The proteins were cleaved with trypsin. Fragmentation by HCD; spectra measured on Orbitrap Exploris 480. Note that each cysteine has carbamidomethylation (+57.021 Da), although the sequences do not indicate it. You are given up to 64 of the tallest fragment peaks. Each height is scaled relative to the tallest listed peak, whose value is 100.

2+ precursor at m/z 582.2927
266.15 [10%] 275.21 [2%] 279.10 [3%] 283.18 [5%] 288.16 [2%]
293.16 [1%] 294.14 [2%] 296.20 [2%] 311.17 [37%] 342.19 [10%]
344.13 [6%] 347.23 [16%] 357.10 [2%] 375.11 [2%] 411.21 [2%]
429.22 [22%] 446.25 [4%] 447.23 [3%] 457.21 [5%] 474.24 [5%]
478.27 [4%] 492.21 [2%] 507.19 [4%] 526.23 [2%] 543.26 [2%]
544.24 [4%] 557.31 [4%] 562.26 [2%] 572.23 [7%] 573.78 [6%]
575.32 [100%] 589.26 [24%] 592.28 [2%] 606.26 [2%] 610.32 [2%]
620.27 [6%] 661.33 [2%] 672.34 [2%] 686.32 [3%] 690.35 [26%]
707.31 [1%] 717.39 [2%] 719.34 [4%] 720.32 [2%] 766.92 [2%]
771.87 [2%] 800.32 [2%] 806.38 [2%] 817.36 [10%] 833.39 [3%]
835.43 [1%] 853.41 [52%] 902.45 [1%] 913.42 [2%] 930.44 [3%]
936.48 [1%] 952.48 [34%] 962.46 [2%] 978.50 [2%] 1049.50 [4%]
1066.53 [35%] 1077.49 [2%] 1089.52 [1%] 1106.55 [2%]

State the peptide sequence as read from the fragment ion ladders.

The uncharged mass of the precursor at m/z 582.2927 (2+) is 1162.571 Da.

In the y series, reading runs from the C-terminus and begins at water plus a proton (19.018):
y? 347.23: +328.21 = residues not identified by this step
y? 478.27: +131.04 = M
y? 575.32: +97.05 = P
y? 690.35: +115.03 = D
y? 853.41: +163.06 = Y
y? 952.48: +99.07 = V
y? 1066.53: +114.05 = N
Gap between the last y ion and the whole peptide (MH+): 97.05 = P

Starting from a proton (1.007), the b series reads from the N-terminus:
b? 311.17: +310.16 = residues not identified by this step
b? 589.26: +278.09 = a gap, perhaps D + Y, or F + M, or M + M(+15.99)
b? 686.32: +97.06 = P
b? 817.36: +131.04 = M
b? 930.44: +113.08 = L/I
Subtracting water and the last b ion from MH+: 215.13 = a gap, perhaps K + S

Combined: PNVYDPML{215.13}. These steps give only the mass of each gap. I and L are not distinguished.

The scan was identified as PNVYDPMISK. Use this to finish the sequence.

215.13 = SK (calculated 215.127)
The peptide's calculated mass is 1162.569 Da.

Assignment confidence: 0.99
Peak labels: 279.10: internal YD | 283.18: a3 | 288.16: y5^2+ | 293.16: b3-H2O | 294.14: b3-NH3 | 311.17: b3 | 342.19: internal PMI | 344.13: internal DPM | 347.23: y3 | 429.22: internal PMIS | 457.21: b4-NH3 | 478.27: y4 | 492.21: internal NVYD | 507.19: internal YDPM | 557.31: y5-H2O | 572.23: b5-NH3 | 573.78: precursor-NH3^2+ | 575.32: y5 | 589.26: b5 | 672.34: y6-H2O | 686.32: b6 | 690.35: y6 | 817.36: b7 | 853.41: y7 | 902.45: a8 | 913.42: b8-NH3 | 930.44: b8 | 952.48: y8 | 1049.50: y9-NH3 | 1066.53: y9